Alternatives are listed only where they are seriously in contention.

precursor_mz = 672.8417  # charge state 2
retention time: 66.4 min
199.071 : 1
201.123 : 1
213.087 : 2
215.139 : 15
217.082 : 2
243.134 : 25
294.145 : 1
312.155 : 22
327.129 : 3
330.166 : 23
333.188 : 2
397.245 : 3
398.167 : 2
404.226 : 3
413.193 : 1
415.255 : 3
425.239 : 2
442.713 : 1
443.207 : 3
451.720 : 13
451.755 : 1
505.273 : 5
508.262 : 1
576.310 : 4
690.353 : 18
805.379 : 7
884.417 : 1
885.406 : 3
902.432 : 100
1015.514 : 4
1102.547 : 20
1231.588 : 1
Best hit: LESLPDNATASAR
Estimated confidence: near certain, 99%
PTMs: none
Monoisotopic mass: 1343.6681 Da
Precursor mass error: +0.5 ppm
Matched intensity: 97%
Bonds covered: 10 of 12
Protein's organism: Chlorobaculum tepidum
Precursor neutral mass: 1343.669 Da
Stretches of unproven order: S11-R13
Marked peaks: 199.071 (internal ES-H2O), 201.123 (internal SL), 213.087 (internal PD), 215.139 (a(2)), 217.082 (internal ES), 243.134 (b(2)), 312.155 (b(3)-H2O), 327.129 (internal PDN), 330.166 (b(3)), 333.188 (y(3)), 398.167 (internal PDNA), 404.226 (y(4)), 425.239 (b(4)-H2O), 442.713 (y(9)-H2O++), 443.207 (y(9)-NH3++), 451.720 (y(9)++), 505.273 (y(5)), 508.262 (y(10)++), 576.310 (y(6)), 690.353 (y(7)), 805.379 (y(8)), 884.417 (y(9)-H2O), 885.406 (y(9)-NH3), 902.432 (y(9)), 1015.514 (y(10)), 1102.547 (y(11)), 1231.588 (y(12))

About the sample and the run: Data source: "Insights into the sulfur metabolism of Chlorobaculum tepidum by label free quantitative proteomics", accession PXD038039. organism=Chlorobaculum tepidum TLS. The digesting enzyme was trypsin. MS2 fragmentation method: HCD.